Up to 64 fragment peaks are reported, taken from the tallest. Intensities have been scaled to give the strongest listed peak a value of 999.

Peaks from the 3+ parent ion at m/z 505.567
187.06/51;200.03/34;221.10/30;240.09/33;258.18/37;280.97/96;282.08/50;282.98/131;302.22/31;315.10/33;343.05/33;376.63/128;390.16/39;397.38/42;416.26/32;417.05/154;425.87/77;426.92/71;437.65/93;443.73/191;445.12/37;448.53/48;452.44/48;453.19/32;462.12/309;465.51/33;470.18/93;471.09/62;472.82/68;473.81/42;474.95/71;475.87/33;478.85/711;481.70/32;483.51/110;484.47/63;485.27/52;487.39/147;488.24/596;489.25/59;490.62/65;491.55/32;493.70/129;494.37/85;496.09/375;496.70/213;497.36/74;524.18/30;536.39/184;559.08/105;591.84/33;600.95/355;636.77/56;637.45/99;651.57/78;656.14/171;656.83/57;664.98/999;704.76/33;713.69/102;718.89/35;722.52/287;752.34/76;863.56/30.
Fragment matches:
y5: 637.45
y6^2: 397.38
y7^2: 478.85
y8^2: 536.39
y9^2: 600.95
y10^2: 664.98
y10^3: 443.73
y11^2: 722.52
b2: 187.06
b3: 315.10
b5: 559.08
Possible sequences:
#1 ADQEDYRQYQAK	very strong
Calculated monoisotopic mass: 1513.6797 Da | Bond coverage: 7 of 11 | Order not shown by the fragments: Q8-K12

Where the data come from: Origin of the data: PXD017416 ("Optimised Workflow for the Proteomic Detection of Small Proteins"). The sample was prepared from Bacillus subtilis subsp. subtilis str. 168. Sample details: strain: 168 trp+; material: cells; extract: Lys-C digest; method: LTQ Orbitrap Elite, CID. Fragmentation: CID. Fragment m/z values are accurate only to about 0.5.